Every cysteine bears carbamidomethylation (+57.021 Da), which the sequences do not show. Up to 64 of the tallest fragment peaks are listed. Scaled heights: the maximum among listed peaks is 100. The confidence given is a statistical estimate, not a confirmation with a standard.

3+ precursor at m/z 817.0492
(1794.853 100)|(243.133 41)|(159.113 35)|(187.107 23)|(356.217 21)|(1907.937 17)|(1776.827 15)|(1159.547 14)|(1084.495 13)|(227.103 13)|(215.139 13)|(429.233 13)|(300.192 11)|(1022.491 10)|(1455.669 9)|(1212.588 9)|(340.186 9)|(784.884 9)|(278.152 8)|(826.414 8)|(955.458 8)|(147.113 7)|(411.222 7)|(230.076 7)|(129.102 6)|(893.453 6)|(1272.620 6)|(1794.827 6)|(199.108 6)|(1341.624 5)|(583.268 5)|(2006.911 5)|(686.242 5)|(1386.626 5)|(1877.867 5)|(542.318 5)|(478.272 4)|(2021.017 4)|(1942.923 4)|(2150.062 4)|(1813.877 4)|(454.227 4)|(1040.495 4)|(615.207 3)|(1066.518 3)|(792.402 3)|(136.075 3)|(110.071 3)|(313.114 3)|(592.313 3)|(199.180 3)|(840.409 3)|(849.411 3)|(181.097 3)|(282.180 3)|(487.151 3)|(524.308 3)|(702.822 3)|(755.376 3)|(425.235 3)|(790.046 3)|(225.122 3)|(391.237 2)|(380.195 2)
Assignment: QNSLESELM[Oxidation]ELHETMASLQSR (confidence 0.90)
Molecular formula: C99H165N29O39S2
Calculated monoisotopic mass: 2448.1261 Da
Precursor mass error: -0.1 ppm
Bonds covered: 6 of 20
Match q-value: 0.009
Stretches of unproven order: Q1-L4, S6-L11, M15-R21
Ion assignments: 110.071 [immonium H] | 313.114 [b3-NH3] | 792.402 [y7] | 893.453 [y8] | 1022.491 [y9] | 1159.547 [y10] | 1813.877 [y16-CH4SO] | 1877.867 [y16] | 1942.923 [y17-CH4SO] | 2006.911 [y17]
Looks chimeric with: SVLELIPELNEKEEAYNSLMK (3+, m/z 817.09): 147.113 [y1] | 187.107 [b2] | 278.152 [y2] | 300.192 [b3] | 391.237 [y3] | 429.233 [b4] | 542.318 [b5] | 592.313 [y5] | 755.376 [y6] | 826.414 [y7] | 955.458 [y8] | 1084.495 [y9] | 1212.588 [y10] | 1341.624 [y11] | 1455.669 [y12] | 1794.853 [y15] | 1907.937 [y16] | 2021.017 [y17] | 2150.062 [y18]

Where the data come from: Cell line proteomes, likely fractionated for deep coverage and in part stable isotope labelled; LC-MS/MS on Orbitrap Fusion Lumos; reprocessed with MaxQuant. Digestion was done with trypsin. Acquisition instrument: Orbitrap Fusion Lumos.